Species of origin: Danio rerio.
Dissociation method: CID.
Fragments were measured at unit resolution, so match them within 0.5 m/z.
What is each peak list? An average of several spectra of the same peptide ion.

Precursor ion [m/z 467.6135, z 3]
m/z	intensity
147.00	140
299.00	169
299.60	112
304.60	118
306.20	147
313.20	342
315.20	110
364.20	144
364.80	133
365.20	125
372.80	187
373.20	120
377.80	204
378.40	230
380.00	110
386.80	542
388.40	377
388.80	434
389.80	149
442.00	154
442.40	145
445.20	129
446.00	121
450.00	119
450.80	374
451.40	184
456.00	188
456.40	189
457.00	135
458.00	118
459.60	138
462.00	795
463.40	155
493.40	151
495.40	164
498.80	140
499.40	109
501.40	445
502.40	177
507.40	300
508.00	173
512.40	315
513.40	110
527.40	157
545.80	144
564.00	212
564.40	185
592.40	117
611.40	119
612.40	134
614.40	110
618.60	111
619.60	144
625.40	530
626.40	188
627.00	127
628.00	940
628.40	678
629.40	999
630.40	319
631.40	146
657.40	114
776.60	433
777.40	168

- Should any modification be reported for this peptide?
  No reportable modification.

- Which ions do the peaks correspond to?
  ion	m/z
y1	147.00
y3	388.40
y4	501.40
y5	629.40
y6	776.60
y6²⁺	388.80
b5	512.40
b6	625.40
b6²⁺	313.20
b7²⁺	386.80
b8²⁺	450.80
b9²⁺	507.40
b10²⁺	564.00
b11²⁺	628.00
precursor-H2O³⁺	462.00
b5 M+1	513.40
b6 M+1	626.40
y5 M+1	630.40
y6 M+1	777.40

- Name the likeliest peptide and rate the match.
  KAPTNLFQIIQK
ID confidence: 99%

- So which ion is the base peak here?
  The identity of the m/z 629.40 peak is y5: the last 5 residues (QIIQK), charge 1+.

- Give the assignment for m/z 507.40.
  Peak at m/z 507.40, assigned b9²⁺: the first 9 residues (KAPTNLFQI), charge 2+.